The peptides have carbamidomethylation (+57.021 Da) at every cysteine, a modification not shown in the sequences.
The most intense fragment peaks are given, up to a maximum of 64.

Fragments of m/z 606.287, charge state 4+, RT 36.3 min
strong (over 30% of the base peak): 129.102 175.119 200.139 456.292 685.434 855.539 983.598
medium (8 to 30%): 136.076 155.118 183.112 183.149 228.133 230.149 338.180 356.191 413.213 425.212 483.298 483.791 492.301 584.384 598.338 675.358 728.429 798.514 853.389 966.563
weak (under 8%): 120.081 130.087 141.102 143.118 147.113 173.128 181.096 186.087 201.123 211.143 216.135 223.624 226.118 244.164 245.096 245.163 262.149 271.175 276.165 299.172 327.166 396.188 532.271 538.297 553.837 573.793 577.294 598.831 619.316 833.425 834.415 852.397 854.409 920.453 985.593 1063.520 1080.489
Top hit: SKDSLSHQLSATSCSSAHLYSR [highly likely]
Formula: C99H160N32O37S
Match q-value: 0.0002
From protein: Phosphatidylinositol-3,5-bisphosphate 3-phosphatase MTMR3 (Mtmr3, Q8K296)
Position in protein: 964-985
Order not fixed by the main ion series: S1-K2, D3-S13, S16-A17
What each peak is: [(136.076, "imm. Y"), (175.119, "y1"), (216.135, "b2"), (262.149, "y2"), (338.180, "y5++"), (425.212, "y3"), (538.297, "y4"), (619.316, "b12-H2O++"), (675.358, "y5"), (833.425, "y7"), (920.453, "y8"), (1080.489, "y9")]

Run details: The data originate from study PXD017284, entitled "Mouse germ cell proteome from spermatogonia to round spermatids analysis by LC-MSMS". Origin (species): Mus musculus. Digested with trypsin. Fragment spectra were generated by HCD and measured on Q Exactive HF.